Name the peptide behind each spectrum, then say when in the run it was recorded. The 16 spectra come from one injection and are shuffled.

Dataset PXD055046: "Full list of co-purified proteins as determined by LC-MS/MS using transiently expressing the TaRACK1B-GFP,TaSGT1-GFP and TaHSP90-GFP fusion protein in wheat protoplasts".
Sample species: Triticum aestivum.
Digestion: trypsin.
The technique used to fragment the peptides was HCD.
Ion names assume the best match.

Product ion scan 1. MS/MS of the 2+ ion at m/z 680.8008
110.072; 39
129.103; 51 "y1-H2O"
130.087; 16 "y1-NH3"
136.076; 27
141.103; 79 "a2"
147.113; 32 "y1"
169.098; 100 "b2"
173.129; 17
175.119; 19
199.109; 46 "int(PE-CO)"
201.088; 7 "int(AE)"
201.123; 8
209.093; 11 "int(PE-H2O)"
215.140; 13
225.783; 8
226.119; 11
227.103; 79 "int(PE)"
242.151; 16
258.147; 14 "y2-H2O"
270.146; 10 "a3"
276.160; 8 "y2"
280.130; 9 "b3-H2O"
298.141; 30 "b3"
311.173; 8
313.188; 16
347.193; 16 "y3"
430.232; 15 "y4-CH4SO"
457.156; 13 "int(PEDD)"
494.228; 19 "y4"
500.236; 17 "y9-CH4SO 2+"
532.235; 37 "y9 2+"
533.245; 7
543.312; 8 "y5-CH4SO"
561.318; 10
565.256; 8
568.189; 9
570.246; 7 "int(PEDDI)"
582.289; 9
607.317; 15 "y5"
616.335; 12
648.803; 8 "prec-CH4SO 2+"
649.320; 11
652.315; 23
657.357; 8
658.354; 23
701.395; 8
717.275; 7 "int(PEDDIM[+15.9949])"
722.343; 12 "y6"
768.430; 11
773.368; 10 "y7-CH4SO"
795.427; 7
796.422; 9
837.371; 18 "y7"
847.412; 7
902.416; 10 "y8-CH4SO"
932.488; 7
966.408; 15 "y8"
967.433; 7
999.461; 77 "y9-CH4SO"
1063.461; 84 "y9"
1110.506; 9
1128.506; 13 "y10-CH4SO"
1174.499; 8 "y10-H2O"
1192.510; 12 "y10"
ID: APEPEDDIM[+15.9949]AEK [99%]
RT: 22.3 min

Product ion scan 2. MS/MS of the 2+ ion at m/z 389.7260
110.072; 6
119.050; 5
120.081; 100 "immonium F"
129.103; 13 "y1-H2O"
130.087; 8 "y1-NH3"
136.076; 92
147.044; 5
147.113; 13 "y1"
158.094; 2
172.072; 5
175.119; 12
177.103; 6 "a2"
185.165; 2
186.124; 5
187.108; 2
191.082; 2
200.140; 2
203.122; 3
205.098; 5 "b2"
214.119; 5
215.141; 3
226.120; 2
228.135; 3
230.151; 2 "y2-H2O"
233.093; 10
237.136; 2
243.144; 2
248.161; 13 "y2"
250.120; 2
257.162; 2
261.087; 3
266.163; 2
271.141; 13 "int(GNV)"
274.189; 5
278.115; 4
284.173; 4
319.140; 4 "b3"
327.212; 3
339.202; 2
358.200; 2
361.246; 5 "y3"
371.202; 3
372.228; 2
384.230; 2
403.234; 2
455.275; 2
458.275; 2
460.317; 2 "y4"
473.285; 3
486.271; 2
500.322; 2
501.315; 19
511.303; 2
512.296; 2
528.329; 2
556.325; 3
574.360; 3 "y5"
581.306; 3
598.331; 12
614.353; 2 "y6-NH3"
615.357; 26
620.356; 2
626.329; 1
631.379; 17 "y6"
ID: FGNVITK [99%]
RT: 21.4 min

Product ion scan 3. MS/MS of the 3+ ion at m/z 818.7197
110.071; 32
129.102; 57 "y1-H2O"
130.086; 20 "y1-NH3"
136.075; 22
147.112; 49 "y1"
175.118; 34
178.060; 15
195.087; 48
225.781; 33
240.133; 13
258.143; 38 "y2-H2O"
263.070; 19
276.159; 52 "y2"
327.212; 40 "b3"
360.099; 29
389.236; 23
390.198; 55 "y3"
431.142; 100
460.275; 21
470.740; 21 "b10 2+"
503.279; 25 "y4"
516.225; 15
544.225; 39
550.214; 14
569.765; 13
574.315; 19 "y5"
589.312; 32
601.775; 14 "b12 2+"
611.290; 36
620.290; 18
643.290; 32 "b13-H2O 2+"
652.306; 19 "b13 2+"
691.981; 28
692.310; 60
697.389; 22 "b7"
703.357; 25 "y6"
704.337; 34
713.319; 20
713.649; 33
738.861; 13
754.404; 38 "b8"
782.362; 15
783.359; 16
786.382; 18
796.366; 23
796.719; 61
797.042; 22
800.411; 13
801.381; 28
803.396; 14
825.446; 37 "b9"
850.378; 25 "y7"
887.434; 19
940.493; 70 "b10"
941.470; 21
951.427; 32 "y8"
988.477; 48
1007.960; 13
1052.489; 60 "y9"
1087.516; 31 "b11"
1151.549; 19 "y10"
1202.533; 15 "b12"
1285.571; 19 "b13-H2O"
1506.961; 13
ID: IGRPATTGADM[+15.9949]DTVTTM[+15.9949]EAINEK [99%]
RT: 26.3 min

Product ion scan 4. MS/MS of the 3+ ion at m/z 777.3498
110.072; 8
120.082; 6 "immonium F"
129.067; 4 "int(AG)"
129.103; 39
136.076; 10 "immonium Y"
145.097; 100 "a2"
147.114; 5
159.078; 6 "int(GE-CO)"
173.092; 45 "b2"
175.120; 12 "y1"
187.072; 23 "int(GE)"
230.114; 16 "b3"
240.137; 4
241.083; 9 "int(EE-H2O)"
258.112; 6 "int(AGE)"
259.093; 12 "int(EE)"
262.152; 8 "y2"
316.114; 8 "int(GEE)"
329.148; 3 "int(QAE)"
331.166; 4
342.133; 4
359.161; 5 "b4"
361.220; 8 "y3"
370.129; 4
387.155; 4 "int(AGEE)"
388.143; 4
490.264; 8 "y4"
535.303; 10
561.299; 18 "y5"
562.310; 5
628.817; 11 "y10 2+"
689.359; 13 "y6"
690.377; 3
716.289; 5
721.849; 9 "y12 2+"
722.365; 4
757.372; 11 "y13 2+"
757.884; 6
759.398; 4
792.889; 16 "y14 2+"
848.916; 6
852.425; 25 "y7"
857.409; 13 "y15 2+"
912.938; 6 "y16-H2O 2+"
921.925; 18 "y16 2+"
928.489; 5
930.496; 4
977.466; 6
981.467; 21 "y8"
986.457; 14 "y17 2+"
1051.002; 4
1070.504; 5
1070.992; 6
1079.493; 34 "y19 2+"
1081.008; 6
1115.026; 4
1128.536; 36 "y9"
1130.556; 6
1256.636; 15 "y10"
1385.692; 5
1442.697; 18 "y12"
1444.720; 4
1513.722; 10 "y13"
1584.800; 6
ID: TAGEEEEAAGEKFEYQAEVSR [99%]
RT: 30.7 min

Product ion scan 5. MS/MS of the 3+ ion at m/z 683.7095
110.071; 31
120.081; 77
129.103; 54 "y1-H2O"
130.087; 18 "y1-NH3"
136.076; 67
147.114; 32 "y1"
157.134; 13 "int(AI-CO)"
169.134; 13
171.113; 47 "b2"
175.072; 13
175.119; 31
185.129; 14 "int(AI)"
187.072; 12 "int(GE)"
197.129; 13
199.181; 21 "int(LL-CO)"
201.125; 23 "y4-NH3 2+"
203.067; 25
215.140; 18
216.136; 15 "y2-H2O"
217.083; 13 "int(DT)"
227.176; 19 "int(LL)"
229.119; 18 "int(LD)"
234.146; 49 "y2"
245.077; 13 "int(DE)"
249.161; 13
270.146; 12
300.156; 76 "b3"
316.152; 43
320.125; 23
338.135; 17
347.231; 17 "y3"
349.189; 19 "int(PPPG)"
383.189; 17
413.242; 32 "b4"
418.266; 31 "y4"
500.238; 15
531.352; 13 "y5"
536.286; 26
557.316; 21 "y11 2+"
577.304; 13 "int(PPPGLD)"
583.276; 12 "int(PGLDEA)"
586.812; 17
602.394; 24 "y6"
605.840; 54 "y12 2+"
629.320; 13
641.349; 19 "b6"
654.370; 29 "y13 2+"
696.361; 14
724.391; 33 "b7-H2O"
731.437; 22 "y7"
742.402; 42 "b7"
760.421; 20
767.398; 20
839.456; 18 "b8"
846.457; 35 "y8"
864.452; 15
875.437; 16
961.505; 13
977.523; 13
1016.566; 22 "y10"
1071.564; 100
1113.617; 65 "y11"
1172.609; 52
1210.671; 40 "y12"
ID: LGELLDTPPPGLDEAIAISK [99%]
RT: 64.5 min

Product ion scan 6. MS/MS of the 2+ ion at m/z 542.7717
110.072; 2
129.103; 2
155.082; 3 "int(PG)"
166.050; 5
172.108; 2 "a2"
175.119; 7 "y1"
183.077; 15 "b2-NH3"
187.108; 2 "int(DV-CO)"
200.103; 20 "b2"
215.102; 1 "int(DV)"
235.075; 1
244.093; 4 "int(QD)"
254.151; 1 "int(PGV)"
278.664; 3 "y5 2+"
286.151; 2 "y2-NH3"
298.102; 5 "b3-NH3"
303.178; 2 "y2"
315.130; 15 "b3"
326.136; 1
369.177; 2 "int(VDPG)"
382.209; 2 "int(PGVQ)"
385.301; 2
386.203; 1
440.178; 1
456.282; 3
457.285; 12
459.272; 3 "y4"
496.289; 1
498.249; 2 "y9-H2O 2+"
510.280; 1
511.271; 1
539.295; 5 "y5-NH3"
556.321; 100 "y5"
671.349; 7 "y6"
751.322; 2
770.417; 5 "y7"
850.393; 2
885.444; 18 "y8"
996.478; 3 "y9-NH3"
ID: AQDVDPGVQR [99%]
RT: 17.0 min

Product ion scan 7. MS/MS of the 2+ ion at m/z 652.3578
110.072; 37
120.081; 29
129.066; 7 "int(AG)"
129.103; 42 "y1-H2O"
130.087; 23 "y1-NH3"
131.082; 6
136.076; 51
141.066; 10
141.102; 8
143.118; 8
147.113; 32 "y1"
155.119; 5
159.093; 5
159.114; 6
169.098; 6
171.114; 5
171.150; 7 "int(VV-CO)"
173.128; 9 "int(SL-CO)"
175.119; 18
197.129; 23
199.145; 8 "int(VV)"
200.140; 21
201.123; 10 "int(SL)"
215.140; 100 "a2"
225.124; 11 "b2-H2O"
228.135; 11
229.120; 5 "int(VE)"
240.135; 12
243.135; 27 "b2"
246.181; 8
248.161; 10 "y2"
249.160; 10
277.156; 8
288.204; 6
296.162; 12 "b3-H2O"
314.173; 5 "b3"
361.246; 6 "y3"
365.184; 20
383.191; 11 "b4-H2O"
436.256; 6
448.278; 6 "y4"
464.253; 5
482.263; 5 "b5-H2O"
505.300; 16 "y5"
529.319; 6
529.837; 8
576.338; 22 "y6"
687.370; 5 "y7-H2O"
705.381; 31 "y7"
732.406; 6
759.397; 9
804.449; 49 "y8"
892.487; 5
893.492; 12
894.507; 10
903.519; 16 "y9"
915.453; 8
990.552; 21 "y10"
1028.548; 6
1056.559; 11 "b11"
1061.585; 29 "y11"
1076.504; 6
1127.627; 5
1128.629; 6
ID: EIASVVEAGSLTK [99%]
RT: 38.3 min

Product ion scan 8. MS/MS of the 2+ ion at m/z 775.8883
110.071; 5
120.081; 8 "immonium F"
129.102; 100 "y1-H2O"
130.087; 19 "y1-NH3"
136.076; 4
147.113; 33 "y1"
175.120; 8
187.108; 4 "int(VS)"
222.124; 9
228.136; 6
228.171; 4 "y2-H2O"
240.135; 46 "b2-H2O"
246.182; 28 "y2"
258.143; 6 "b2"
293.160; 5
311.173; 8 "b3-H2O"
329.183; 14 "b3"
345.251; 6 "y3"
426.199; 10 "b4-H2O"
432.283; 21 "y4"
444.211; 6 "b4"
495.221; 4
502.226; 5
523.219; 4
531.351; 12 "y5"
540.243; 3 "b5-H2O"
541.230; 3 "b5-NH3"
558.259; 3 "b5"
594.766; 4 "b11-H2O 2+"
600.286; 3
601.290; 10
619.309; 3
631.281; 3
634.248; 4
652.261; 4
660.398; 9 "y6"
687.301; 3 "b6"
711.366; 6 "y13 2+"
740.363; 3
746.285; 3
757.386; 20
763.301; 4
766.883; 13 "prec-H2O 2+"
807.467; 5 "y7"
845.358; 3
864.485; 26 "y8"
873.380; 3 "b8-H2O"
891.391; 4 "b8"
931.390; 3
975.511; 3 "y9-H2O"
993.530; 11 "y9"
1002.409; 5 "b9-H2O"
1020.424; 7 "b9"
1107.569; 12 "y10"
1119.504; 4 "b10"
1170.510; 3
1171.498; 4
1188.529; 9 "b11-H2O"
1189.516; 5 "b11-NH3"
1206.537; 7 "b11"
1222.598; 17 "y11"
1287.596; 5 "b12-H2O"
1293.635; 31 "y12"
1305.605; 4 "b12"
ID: EKADNEGFEVSVVK [99%]
RT: 28.9 min

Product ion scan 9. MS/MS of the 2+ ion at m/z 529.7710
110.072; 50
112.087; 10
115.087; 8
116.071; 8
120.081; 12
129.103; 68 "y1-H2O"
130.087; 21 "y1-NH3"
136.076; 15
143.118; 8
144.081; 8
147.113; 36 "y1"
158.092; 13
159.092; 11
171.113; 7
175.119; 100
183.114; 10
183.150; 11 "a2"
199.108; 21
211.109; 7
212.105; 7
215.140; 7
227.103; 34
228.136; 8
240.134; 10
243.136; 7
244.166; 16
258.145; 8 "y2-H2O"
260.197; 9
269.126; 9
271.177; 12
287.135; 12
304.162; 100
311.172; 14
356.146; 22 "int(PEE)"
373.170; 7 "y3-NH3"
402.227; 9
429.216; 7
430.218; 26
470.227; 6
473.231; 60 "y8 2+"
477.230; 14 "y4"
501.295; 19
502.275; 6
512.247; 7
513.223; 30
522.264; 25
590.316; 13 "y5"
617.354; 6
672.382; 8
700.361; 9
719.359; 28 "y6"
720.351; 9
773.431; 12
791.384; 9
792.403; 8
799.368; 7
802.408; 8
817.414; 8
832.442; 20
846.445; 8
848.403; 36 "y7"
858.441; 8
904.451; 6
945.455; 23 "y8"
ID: IPEELSNEK [99%]
RT: 20.9 min

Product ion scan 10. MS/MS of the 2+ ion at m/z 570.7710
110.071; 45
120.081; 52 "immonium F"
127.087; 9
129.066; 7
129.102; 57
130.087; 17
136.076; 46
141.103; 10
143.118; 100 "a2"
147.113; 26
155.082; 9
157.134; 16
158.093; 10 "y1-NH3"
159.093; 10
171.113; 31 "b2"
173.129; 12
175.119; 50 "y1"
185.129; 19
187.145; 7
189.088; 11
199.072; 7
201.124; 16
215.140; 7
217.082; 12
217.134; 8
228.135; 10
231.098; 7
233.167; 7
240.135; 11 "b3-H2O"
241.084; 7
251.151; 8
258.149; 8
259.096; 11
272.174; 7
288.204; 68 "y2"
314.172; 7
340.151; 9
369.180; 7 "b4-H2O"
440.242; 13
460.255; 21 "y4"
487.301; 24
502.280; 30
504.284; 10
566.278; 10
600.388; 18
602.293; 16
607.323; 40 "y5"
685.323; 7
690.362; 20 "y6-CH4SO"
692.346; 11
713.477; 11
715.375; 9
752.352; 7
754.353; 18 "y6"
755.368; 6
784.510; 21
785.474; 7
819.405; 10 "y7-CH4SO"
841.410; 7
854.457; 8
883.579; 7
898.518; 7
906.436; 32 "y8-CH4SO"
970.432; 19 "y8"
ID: GLSEM[+15.9949]FGDLR [99%]
RT: 38.2 min

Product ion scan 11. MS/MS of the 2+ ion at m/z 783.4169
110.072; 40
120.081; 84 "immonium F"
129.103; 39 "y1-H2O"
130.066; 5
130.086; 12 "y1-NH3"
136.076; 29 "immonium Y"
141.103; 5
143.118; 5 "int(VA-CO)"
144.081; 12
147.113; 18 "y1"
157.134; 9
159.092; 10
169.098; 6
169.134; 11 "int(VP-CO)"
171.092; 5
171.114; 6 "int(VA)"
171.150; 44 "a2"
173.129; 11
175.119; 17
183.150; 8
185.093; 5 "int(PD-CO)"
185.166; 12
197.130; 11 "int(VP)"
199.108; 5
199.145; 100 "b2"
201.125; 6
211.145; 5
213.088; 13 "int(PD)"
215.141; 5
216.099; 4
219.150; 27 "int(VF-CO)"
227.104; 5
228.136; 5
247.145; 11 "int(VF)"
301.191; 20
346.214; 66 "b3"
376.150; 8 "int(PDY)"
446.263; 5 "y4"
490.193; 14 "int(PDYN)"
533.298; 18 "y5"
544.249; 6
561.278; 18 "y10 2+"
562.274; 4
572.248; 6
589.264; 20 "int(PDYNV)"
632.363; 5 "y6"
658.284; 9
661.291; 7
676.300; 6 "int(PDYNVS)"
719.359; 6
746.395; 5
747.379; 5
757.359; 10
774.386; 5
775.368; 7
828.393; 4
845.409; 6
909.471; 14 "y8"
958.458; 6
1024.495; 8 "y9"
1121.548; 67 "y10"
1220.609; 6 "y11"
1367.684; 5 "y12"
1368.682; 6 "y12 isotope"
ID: VVFVPDYNVSVAEK [99%]
RT: 48.4 min

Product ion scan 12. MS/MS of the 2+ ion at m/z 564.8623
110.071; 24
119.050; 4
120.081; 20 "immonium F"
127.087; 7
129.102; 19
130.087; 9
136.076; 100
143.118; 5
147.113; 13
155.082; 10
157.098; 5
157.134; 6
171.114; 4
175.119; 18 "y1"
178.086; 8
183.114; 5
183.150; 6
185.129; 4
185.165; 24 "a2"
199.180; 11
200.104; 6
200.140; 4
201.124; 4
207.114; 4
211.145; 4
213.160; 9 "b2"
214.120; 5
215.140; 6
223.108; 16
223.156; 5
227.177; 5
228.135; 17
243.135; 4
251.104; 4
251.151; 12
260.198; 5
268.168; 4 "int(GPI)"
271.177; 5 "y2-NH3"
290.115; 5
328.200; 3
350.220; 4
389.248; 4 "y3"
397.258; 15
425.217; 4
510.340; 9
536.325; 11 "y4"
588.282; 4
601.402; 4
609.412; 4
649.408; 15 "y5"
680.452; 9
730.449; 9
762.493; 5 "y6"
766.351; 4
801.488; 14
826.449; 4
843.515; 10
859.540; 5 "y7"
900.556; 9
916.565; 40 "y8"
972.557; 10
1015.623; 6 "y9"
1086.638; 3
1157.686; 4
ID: IVGPILFTLR [99%]
Another precursor seems to contribute: YSGVGAAIEYAVLHLK/3 at m/z 564.31, with 147.11 (y1) | 251.10 (b2) | 260.20 (y2) | 397.26 (y3) | 510.34 (y4) | 609.41 (y5) | 843.52 (y7) | 972.56 (y8)
RT: 58.6 min

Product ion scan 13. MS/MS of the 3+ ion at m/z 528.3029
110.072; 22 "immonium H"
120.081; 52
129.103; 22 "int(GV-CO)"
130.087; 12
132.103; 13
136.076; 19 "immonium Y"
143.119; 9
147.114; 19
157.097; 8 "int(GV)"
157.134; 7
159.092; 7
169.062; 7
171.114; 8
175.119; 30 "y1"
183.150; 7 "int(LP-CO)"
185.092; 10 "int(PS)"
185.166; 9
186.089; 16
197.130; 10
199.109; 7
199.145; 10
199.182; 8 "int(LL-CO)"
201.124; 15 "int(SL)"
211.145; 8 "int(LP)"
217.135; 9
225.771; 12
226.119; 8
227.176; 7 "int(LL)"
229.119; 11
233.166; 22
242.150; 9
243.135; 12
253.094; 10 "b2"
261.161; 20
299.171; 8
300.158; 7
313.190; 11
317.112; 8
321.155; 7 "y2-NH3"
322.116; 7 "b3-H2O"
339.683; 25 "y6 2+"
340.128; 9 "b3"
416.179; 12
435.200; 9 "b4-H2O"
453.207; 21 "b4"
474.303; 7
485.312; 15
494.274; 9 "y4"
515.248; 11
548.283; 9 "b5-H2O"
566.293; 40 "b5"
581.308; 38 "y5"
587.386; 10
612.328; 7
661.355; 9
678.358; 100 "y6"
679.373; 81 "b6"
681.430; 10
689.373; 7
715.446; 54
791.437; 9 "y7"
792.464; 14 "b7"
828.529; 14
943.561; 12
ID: DHSLLLILPSGVYR [99%]
RT: 57.1 min

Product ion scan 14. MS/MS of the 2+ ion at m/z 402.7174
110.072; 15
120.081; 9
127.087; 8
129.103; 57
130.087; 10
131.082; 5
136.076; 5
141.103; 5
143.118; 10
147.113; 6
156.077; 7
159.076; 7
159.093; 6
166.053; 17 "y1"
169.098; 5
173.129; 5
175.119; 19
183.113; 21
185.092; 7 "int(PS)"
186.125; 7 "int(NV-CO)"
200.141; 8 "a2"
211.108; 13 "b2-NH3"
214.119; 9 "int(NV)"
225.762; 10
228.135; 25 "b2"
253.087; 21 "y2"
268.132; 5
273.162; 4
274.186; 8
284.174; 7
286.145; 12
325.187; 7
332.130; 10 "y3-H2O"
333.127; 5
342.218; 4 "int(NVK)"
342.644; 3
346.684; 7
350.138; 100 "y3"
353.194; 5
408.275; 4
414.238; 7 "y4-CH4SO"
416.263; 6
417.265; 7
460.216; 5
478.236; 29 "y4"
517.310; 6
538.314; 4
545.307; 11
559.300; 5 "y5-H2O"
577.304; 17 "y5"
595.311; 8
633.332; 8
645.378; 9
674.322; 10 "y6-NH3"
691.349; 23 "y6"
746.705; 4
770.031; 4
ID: LNVKPSM[+15.9949] [99%]
RT: 17.9 min

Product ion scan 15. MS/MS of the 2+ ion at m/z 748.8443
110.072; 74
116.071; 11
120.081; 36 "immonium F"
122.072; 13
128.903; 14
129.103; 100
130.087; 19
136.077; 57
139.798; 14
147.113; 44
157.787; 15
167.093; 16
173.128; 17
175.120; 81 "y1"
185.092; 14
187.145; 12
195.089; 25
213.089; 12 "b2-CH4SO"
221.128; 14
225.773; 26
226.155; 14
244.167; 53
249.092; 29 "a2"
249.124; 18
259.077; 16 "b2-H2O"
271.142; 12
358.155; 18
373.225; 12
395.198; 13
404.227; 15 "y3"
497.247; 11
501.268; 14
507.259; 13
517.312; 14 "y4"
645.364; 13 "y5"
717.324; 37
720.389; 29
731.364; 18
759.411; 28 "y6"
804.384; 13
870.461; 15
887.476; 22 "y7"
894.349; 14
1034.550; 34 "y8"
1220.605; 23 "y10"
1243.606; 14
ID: M[+15.9949]EGEFQNQLTQR [99%]
RT: 26.7 min

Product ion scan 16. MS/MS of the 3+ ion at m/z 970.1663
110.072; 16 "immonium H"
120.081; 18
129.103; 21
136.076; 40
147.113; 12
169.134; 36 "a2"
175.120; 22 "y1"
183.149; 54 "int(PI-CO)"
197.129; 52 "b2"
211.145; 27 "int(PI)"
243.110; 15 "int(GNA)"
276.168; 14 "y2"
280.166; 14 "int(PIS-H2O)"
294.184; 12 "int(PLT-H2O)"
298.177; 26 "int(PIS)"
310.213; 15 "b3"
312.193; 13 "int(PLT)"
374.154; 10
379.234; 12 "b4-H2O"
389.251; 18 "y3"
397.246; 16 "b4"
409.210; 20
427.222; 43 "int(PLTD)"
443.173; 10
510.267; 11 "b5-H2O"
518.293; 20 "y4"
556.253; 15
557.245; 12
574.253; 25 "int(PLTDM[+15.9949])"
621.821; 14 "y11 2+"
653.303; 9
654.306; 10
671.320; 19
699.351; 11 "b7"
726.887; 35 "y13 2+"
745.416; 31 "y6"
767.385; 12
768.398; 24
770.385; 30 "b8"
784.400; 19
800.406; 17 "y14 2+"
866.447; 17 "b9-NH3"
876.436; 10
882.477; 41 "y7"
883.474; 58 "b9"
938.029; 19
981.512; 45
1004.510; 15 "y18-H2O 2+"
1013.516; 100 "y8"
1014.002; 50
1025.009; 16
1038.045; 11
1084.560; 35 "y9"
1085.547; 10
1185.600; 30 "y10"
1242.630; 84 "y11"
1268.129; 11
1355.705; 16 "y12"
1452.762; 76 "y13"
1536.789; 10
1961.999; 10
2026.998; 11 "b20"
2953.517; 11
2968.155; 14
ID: VPISMGNALPLTDM[+15.9949]PLGTAMHNIEITR [99%]
RT: 60.6 min